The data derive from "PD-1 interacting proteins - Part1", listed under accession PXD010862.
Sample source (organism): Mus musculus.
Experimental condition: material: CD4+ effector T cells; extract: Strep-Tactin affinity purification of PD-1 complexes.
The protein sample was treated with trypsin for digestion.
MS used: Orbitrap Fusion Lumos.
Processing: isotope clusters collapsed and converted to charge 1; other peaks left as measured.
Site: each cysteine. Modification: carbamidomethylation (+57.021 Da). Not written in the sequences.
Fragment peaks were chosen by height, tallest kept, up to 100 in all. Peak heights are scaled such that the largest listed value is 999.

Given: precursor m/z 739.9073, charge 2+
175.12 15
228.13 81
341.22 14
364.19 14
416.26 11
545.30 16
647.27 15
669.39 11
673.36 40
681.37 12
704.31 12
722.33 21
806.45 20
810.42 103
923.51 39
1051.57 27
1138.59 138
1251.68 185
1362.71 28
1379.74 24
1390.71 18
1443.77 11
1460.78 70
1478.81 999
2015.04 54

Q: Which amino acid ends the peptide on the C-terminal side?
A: The residue is arginine (R).

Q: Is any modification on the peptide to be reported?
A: None to report.

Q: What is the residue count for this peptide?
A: Number of residues: 12.

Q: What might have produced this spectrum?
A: VQISQLHQEIQR (confidence 99%)

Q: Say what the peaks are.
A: 175.12 is y1+ | 228.13 is b2+ | 341.22 is b3+ | 416.26 is y3+ | 545.30 is y4+ | 669.39 is b6+ | 673.36 is y5+ | 681.37 is y11-H2O++ | 806.45 is b7+ | 810.42 is y6+ | 923.51 is y7+ | 1051.57 is y8+ | 1138.59 is y9+ | 1251.68 is y10+ | 1362.71 is y11-NH3+ | 1379.74 is y11+ | 1478.81 is prec+

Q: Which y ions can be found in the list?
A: y1, y3, y4, y5, y6, y7, y8, y9, y10 and y11.

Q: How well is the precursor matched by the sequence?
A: Against the calculated m/z of 739.9073, the error is -0.1 ppm.

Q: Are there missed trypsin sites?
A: Zero.